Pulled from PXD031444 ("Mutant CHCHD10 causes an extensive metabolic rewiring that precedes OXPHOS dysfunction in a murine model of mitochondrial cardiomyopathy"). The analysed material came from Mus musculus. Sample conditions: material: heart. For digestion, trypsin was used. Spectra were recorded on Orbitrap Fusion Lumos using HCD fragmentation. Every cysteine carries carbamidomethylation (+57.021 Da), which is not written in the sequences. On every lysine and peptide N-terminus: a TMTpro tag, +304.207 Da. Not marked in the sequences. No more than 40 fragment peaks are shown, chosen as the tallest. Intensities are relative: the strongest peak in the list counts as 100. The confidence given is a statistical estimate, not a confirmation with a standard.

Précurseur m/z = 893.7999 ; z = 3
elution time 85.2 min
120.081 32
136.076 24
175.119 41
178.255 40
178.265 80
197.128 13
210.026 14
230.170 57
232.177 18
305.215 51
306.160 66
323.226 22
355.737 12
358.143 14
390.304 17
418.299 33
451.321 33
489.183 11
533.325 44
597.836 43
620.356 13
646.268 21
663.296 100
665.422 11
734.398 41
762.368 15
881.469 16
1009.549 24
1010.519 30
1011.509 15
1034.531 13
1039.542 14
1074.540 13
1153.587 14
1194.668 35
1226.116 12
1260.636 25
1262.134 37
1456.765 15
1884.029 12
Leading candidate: LDSNFEVNFDKVPMEMR
How sure: 0.99
Mods: only the fixed ones
Chemical formula: C106[13C]14H189N25[15N]4O35S2
Backbone bonds with an ion: 12 of 16
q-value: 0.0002
From protein: Intermembrane lipid transfer protein VPS13C (Vps13c, Q8BX70)
Measured neutral mass: 2678.378 Da
Assignments:
F immonium	120.081
y1	175.119
int. VP	197.128
intact tag	305.215
y2	306.160
int. PME	358.143
a1	390.304
b1	418.299
int. PMEM	489.183
b2	533.325
y7^2	597.836
b3	620.356
y5-17	646.268
y5	663.296
b4	734.398
y6	762.368
b5	881.469
b6	1010.519
y7	1194.668
y9	1456.765